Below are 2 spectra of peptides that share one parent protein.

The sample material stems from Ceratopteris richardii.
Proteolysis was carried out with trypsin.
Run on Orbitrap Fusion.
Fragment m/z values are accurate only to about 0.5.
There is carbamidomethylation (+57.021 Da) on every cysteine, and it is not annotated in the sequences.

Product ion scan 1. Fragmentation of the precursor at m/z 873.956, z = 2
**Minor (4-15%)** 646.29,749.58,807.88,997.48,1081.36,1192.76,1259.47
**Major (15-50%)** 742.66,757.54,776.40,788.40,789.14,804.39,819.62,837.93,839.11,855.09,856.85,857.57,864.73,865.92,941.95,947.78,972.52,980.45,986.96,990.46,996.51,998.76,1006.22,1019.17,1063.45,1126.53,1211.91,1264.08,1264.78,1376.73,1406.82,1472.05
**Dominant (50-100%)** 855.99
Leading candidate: VAEAIAEGFANWLVEK, probability 99%
Labelled peaks:
  788.40 y6
  789.14 y14^2
  864.73 precursor-H2O^2
  1063.45 y9
  1192.76 y10
  1259.47 b12
  1376.73 y12

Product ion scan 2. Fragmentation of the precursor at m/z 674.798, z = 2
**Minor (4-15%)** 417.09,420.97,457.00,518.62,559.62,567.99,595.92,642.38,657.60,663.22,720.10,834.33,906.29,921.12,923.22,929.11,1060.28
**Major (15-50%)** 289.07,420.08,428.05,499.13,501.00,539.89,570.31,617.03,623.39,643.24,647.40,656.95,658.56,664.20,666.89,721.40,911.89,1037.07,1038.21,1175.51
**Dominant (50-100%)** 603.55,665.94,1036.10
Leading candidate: AAAVDSNGNEMNR, probability 99%
Labelled peaks:
  289.07 y2
  420.08 y3
  428.05 b5
  518.62 y9^2
  603.55 y11^2
  663.22 y5
  665.94 precursor-H2O^2
  720.10 y6
  834.33 y7
  921.12 y8
  929.11 b10
  1036.10 y9
  1037.07 y9 13C
  1060.28 b11

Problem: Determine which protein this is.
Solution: phosphoglucomutase (alpha-D-glucose-1,6-bisphosphate-dependent) (KP509_39G013100, A0A8T2PY76).

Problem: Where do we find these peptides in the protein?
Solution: VAEAIAEGFANWLVEK (119-134), AAAVDSNGNEMNR (366-378).

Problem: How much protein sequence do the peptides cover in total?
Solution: A total of 29 of 612 residues (5%).